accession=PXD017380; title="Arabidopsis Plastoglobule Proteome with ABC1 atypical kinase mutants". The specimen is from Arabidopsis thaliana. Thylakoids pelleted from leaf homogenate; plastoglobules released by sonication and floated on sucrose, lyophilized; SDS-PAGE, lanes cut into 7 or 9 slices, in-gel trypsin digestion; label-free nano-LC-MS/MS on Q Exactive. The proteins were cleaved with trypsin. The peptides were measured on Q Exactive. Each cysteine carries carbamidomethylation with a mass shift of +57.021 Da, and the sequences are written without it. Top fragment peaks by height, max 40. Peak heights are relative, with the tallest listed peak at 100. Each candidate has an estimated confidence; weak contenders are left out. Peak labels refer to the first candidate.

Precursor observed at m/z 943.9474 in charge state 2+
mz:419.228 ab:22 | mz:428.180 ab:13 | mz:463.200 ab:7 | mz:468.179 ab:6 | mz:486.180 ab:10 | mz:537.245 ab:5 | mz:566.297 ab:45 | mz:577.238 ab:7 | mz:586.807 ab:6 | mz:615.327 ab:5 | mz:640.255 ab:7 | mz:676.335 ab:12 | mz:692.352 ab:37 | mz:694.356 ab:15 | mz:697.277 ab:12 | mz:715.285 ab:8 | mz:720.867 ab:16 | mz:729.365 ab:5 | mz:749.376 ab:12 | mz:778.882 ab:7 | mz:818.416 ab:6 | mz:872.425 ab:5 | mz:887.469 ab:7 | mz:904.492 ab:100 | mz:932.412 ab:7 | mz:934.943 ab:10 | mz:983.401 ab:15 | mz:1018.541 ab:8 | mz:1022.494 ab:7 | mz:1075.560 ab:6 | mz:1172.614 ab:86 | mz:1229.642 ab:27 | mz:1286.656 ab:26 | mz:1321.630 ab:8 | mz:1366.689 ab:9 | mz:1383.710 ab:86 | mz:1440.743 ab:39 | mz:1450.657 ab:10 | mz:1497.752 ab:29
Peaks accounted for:
y(4)	419.228
y(5)	566.297
y(6)	694.356
y(8)	904.492
y(9)	1018.541
y(10)	1075.560
y(11)	1172.614
y(11)++	586.807
y(12)	1229.642
y(12)++	615.327
y(13)	1286.656
y(14)	1383.710
y(14)++	692.352
y(15)	1440.743
y(15)++	720.867
y(16)	1497.752
y(16)++	749.376
b(10)	715.285
b(13)	983.401
y(6)-H2O	676.335
y(8)-NH3	887.469
y(14)-NH3	1366.689
b(7)-H2O	486.180
b(9)-H2O	640.255
b(10)-H2O	697.277
b(17)-H2O	1450.657
prec-H2O++	934.943
Ranked matches:
- SGGGMGGPGGPGNPLQFGQSK (confidence 0.99)
Formula: C79H123N25O27S | Theoretical neutral mass: 1885.8741 Da | Explained intensity: 89% | Bond coverage: 12 of 20 | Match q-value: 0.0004 | Observed mass: 1885.880 Da | Residues whose order the peaks leave open: S1-M5, P14-L15, G18-K21